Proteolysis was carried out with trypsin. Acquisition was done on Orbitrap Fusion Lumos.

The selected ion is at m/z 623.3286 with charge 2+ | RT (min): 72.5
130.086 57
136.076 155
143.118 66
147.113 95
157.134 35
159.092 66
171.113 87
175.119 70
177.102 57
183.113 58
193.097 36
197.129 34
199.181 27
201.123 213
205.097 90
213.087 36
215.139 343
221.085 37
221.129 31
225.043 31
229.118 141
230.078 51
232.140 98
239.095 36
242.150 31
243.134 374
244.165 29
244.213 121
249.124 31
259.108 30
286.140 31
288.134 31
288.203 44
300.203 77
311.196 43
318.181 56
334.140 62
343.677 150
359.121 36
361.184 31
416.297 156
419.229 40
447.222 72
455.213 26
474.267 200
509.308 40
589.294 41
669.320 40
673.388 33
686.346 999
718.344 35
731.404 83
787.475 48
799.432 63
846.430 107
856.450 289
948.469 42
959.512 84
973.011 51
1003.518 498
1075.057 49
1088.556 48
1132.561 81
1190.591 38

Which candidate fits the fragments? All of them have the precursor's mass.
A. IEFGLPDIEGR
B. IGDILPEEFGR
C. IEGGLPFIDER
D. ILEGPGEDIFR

Which one? A, IEFGLPDIEGR. Tally of matched b and y ions: 13 for A, 5 for B, 4 for C and 2 for D.

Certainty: 0.99
Fragment ions: 143.118 GL-CO internal; 171.113 GL internal; 175.119 y1; 177.102 FG-CO internal; 201.123 DI-CO internal; 205.097 FG internal; 213.087 PD internal; 215.139 a2; 229.118 DI internal; 232.140 y2; 243.134 b2; 318.181 FGL internal; 334.140 EFG internal; 343.677 y6++; 361.184 y3; 419.229 a4; 447.222 b4; 455.213 PDIE internal; 474.267 y4; 589.294 y5; 669.320 y6-NH3; 686.346 y6; 799.432 y7; 856.450 y8; 1003.518 y9; 1132.561 y10